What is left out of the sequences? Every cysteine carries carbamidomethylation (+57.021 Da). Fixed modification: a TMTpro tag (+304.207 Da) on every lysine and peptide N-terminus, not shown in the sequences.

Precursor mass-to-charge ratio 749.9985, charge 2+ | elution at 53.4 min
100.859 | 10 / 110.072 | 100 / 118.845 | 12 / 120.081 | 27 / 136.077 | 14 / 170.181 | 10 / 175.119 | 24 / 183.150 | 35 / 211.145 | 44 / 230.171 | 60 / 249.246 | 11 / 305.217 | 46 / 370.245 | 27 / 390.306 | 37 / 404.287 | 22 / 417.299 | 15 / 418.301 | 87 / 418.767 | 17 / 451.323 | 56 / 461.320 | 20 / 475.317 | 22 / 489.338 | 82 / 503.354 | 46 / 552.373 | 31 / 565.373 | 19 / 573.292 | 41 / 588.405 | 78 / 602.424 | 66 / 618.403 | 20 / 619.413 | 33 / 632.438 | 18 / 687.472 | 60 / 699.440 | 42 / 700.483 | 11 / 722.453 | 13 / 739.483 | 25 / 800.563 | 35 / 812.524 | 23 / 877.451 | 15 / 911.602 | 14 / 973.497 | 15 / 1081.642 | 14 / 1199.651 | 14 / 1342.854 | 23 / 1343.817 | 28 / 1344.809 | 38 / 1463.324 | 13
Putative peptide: LAVVLFTK
Probability correct: 99%
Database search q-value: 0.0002; Protein's organism: Mus musculus; Order not fixed by the main ion series: none
Assigned peaks:
Imm-F: 120.081
intact tag: 305.217
a1+: 390.306
b1+: 418.301
y1+: 451.323
b2+: 489.338
y2+: 552.373
b3+: 588.405
b4+: 687.472
y3+: 699.440
b5+: 800.563
y4+: 812.524
y5+: 911.602

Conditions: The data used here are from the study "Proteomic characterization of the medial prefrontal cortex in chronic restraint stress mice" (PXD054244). Source species: Mus musculus. Recorded for this sample: material: medial prefrontal cortex. Enzyme: trypsin. Which instrument? Orbitrap Fusion Lumos.